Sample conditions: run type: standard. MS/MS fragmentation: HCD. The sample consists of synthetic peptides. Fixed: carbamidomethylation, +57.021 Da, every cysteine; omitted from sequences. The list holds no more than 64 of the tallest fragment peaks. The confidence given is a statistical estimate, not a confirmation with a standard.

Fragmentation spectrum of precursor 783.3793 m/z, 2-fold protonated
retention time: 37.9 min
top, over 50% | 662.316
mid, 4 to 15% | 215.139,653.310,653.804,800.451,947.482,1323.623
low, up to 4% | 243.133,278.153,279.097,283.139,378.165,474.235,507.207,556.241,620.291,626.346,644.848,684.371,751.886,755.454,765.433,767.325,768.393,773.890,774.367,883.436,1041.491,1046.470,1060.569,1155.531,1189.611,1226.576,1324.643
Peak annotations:
  278.153 y2+ +MK
  556.241 y4+ +YD
  768.393 y6+ +IV
  1041.491 y9+ +GTD
  1155.531 y10+ +N
  1226.576 y11+ +A
  1323.623 y12+ +P
  662.316 y12++
  243.133 b2+ +EI
  653.310 y12-H2O++
  653.804 y12-NH3++
  215.139 a2+
  774.367 precursor-H2O++
  279.097 internal YD
  283.139 internal PAN
  378.165 internal VYD
Candidates, best first:
* EIPANGTDIVYDMK 99%
Formula: C68H108N16O24S; Intensity explained: 77%; Precursor neutral mass: 1564.744 Da